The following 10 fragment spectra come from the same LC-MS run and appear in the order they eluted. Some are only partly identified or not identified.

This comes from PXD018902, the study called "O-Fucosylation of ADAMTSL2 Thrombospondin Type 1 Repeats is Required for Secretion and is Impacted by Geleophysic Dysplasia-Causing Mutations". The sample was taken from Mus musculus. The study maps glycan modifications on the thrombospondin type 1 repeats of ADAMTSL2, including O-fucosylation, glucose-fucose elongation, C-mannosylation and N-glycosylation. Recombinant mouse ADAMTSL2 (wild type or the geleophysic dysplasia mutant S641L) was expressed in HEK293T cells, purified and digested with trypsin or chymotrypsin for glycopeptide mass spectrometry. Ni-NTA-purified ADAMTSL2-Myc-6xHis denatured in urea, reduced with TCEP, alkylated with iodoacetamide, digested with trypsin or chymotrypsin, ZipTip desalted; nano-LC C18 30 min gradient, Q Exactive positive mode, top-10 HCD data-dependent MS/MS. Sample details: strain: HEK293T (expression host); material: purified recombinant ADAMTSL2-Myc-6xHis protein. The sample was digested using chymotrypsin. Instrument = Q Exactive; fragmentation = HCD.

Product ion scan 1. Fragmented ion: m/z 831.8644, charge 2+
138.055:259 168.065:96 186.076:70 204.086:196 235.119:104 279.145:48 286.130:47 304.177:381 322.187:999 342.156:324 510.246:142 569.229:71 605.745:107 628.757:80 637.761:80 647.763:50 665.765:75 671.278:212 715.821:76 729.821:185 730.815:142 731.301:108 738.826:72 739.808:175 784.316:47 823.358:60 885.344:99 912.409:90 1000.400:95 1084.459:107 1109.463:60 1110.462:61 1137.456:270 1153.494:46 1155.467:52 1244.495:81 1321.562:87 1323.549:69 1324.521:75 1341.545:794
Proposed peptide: AIHPC[Carbamidomethyl]GDKNC[Carbamidomethyl]PAHW
Certainty: near certain, 99%
Runners-up: none
Assigned peaks: 235.119 (internal-HP) | 304.177 (b(3)-H2O) | 322.187 (b(3)) | 342.156 (y(2)) | 510.246 (y(4)) | 671.278 (y(11)++) | 729.821 (b(13)++) | 731.301 (y(12)-NH3++) | 739.808 (y(12)++) | 784.316 (y(6)) | 823.358 (precursor-NH3++) | 912.409 (y(7)) | 1084.459 (y(9)) | 1153.494 (b(10)) | 1244.495 (y(10)) | 1321.562 (b(12)) | 1323.549 (y(11)-H2O) | 1324.521 (y(11)-NH3) | 1341.545 (y(11))

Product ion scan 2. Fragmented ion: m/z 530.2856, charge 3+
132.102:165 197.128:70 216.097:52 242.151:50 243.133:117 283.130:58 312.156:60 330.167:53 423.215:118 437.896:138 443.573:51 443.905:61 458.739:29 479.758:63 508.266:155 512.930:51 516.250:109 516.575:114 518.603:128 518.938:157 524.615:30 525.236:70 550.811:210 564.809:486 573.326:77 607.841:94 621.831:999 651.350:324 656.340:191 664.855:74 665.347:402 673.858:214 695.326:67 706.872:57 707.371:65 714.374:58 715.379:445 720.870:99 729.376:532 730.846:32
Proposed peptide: RQTSSERLGLNSQL
Certainty: near certain, 99%
Runners-up: none
Assigned peaks: 132.102 (y(1)) | 216.097 (internal-SQ) | 242.151 (y(2)-H2O) | 243.133 (y(2)-NH3) | 330.167 (y(3)-NH3) | 423.215 (b(7)++) | 479.758 (b(8)++) | 508.266 (b(9)++) | 564.809 (b(10)++) | 621.831 (b(11)++) | 656.340 (b(12)-H2O++) | 665.347 (b(12)++) | 720.870 (b(13)-NH3++) | 729.376 (b(13)++)

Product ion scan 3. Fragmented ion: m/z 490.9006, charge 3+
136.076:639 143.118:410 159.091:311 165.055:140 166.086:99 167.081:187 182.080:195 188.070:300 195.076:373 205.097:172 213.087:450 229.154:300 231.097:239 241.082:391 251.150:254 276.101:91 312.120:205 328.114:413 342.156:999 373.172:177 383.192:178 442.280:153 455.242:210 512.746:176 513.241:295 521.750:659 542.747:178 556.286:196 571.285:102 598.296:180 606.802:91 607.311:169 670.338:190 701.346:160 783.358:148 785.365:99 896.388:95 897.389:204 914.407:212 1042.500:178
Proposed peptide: EEAVKEDNTIHW
Certainty: near certain, 99%
Runners-up: none
Assigned peaks: 159.091 (immonium W) | 205.097 (y(1)) | 231.097 (a(2)) | 241.082 (b(2)-H2O) | 251.150 (internal-IH) | 312.120 (b(3)-H2O) | 342.156 (y(2)) | 373.172 (internal-KED) | 455.242 (y(3)) | 512.746 (y(8)-H2O++) | 513.241 (y(8)-NH3++) | 521.750 (y(8)++) | 556.286 (y(4)) | 571.285 (y(9)++) | 598.296 (y(10)-NH3++) | 606.802 (y(10)++) | 670.338 (y(5)) | 783.358 (b(7)-H2O) | 785.365 (y(6)) | 896.388 (y(7)-H2O) | 897.389 (b(8)-H2O) | 914.407 (y(7)) | 1042.500 (y(8))

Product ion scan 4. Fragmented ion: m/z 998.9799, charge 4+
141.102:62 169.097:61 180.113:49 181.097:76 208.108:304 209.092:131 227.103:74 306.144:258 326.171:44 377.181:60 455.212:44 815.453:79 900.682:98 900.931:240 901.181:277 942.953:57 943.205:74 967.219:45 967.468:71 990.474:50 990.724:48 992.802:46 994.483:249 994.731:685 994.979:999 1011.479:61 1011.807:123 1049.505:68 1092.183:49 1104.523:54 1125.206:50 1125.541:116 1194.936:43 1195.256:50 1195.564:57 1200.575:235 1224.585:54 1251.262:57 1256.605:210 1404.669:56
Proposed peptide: QPPAPEVELGPSRGQESNEVC[Carbamidomethyl]KQASGGVC[Carbamidomethyl]EGPPRGKGF
Certainty: toss-up, 60%
Runners-up: none
Assigned peaks: 141.102 (internal-PA-CO) | 169.097 (internal-PA) | 208.108 (b(2)-H2O) | 209.092 (b(2)-NH3) | 227.103 (internal-PE) | 306.144 (b(3)-NH3) | 326.171 (internal-PEV) | 377.181 (b(4)-NH3) | 455.212 (internal-PEVE) | 815.453 (y(8)) | 994.483 (precursor-H2O++++) | 994.731 (precursor-NH3++++) | 994.979 (precursor-NH3++++ isotope) | 1011.479 (y(29)+++) | 1011.807 (y(29)+++ isotope) | 1092.183 (y(31)+++) | 1104.523 (y(10)) | 1125.206 (y(32)+++) | 1125.541 (y(32)+++ isotope) | 1195.564 (b(22)++) | 1200.575 (y(34)+++) | 1256.605 (y(36)+++) | 1404.669 (y(14))

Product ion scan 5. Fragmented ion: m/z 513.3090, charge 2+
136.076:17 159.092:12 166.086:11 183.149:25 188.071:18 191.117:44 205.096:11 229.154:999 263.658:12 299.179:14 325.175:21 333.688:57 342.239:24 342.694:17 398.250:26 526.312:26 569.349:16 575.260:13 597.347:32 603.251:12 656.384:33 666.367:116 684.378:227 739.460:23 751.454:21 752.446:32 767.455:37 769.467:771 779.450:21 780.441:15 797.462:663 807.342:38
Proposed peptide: GLRAQGTLPL
Certainty: very likely, 90%
Runners-up: none
Assigned peaks: 229.154 (y(2)) | 263.658 (b(5)++) | 333.688 (b(7)-H2O++) | 342.239 (y(3)) | 342.694 (b(7)++) | 398.250 (b(4)) | 526.312 (b(5)) | 656.384 (a(7)) | 666.367 (b(7)-H2O) | 684.378 (b(7)) | 769.467 (a(8)) | 779.450 (b(8)-H2O) | 780.441 (b(8)-NH3) | 797.462 (b(8))

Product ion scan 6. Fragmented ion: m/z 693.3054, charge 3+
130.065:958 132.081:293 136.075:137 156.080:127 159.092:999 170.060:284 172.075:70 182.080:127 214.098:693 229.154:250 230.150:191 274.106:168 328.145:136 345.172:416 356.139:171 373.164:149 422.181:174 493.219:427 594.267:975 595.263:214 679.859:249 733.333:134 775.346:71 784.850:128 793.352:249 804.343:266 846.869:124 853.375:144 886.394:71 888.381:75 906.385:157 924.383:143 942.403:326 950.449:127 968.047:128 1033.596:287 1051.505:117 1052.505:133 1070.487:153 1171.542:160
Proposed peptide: unidentified

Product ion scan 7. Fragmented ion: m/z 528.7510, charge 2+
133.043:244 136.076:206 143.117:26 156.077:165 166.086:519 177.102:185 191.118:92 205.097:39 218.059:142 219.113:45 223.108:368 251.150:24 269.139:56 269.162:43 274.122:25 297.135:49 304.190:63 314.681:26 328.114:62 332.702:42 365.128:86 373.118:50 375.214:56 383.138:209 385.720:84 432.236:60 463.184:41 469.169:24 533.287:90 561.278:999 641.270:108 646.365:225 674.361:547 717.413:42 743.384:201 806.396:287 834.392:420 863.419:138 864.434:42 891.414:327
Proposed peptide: RFAGEIC[Carbamidomethyl]GF
Certainty: near certain, 99%
Runners-up: none
Assigned peaks: 133.043 (immonium C(cam)) | 166.086 (y(1)) | 191.118 (internal-FA-CO) | 205.097 (y(2)-H2O) | 218.059 (internal-C[Carbamidomethyl]G) | 219.113 (internal-FA) | 223.108 (y(2)) | 274.122 (internal-IC[Carbamidomethyl]) | 365.128 (y(3)-H2O) | 375.214 (b(3)) | 383.138 (y(3)) | 432.236 (b(4)) | 561.278 (b(5)) | 646.365 (a(6)) | 674.361 (b(6)) | 806.396 (a(7)) | 834.392 (b(7)) | 863.419 (a(8)) | 891.414 (b(8))

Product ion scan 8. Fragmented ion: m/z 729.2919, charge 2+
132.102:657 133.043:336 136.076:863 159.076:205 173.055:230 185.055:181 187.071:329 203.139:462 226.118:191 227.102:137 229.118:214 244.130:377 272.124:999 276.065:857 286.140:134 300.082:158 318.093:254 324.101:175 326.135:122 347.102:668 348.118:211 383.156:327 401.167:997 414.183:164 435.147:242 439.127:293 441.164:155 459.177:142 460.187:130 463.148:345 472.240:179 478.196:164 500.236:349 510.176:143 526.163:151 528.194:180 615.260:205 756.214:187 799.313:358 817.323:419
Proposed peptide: DGVEVDDSYC[Carbamidomethyl]DAL
Certainty: near certain, 99%
Runners-up: none
Assigned peaks: 132.102 (y(1)) | 133.043 (immonium C(cam)) | 136.076 (immonium Y) | 159.076 (internal-DA-CO) | 173.055 (b(2)) | 187.071 (internal-DA) | 203.139 (y(2)) | 229.118 (internal-VE) | 244.130 (a(3)) | 272.124 (b(3)) | 276.065 (internal-C[Carbamidomethyl]D) | 286.140 (internal-GVE) | 300.082 (internal-DDS-H2O) | 318.093 (internal-DDS) | 324.101 (internal-YC[Carbamidomethyl]) | 347.102 (internal-C[Carbamidomethyl]DA) | 383.156 (b(4)-H2O) | 401.167 (b(4)) | 439.127 (internal-YC[Carbamidomethyl]D) | 460.187 (y(4)-H2O) | 472.240 (a(5)) | 478.196 (y(4)) | 500.236 (b(5)) | 526.163 (internal-DSYC[Carbamidomethyl]) | 615.260 (b(6)) | 799.313 (b(8)-H2O) | 817.323 (b(8))

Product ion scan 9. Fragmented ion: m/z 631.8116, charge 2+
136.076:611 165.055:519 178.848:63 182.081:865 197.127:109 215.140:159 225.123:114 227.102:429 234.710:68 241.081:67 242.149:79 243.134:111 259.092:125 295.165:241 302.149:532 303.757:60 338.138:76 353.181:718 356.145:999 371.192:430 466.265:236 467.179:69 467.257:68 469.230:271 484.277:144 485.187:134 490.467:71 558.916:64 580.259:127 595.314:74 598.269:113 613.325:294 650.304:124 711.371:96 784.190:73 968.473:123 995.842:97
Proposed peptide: ELQLEPEELY
Certainty: toss-up, 50%
Runners-up: ELQLEPEEIY (toss-up, 50%)
The sequence fits with Ile and with Leu.
Assigned peaks under the best match: 136.076 (immonium Y) | 182.081 (y(1)) | 215.140 (a(2)) | 225.123 (b(2)-H2O) | 227.102 (internal-EP) | 241.081 (internal-EE-H2O) | 242.149 (internal-LQ) | 243.134 (b(2)) | 259.092 (internal-EE) | 295.165 (y(2)) | 338.138 (internal-EPE-H2O) | 353.181 (b(3)-H2O) | 356.145 (internal-EPE) | 371.192 (b(3)) | 466.265 (b(4)-H2O) | 469.230 (internal-LEPE) | 484.277 (b(4)) | 485.187 (internal-EPEE) | 595.314 (b(5)-H2O) | 613.325 (b(5)) | 650.304 (y(5))

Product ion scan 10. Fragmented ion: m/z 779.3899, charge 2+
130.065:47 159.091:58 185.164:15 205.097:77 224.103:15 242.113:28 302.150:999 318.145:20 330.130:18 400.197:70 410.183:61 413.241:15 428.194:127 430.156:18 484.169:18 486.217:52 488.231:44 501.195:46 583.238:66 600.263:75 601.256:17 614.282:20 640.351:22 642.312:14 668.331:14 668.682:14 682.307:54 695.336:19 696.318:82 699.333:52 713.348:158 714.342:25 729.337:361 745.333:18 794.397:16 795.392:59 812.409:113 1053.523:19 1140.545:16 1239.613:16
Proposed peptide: VTGDFVLPSGPWPW
Certainty: long shot, 35%
Runners-up: none
Assigned peaks: 159.091 (immonium W) | 205.097 (y(1)) | 224.103 (internal-PSG-H2O) | 242.113 (internal-PSG) | 302.150 (y(2)) | 428.194 (internal-SGPW) | 488.231 (y(3)) | 642.312 (y(5)) | 729.337 (y(6))